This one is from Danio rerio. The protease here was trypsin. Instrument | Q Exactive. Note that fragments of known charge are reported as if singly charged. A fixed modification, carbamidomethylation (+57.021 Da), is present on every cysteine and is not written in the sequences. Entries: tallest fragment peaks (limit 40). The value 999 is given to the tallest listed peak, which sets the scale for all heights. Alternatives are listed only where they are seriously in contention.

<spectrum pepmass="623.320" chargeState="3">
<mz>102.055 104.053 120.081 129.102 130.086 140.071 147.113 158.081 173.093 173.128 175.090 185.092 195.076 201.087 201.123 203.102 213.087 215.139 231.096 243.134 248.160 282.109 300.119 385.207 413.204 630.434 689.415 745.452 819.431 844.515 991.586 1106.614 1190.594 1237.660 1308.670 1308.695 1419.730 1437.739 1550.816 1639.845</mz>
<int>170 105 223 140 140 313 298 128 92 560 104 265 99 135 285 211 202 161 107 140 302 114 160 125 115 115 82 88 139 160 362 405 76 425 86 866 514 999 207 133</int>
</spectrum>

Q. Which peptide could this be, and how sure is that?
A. ETSLEAMDFVDRLLTK
Reliability: very strong

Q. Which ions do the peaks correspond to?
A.
1437.739 → y12+
1308.695 → y11+
173.128 → internal SL-CO
1419.730 → y12-H2O+
1237.660 → y10+
1106.614 → y9+
991.586 → y8+
248.160 → y2+
147.113 → y1+
201.123 → internal SL
120.081 → immonium F
203.102 → a2+
1550.816 → y13+
213.087 → b2-H2O+
102.055 → a1+
215.139 → internal LT
300.119 → b3-H2O+
844.515 → y7+
129.102 → y1-H2O+
130.086 → y1-NH3+
243.134 → internal LE
819.431 → y14++
201.087 → internal EA
413.204 → b4-H2O+
630.434 → y5+
231.096 → b2+
104.053 → immonium M
173.093 → internal EA-CO
745.452 → y6+

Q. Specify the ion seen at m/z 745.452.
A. m/z 745.452, ion y6+, the last 6 residues (DRLLTK), charge 1+.

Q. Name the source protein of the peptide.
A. Titin isoform X1 (ttn.2, A0AC58GHF7), residues 30168 to 30183.

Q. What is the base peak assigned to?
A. The ion y12+ gives the peak at m/z 1437.739; it corresponds to the last 12 residues (EAMDFVDRLLTK), charge 1+.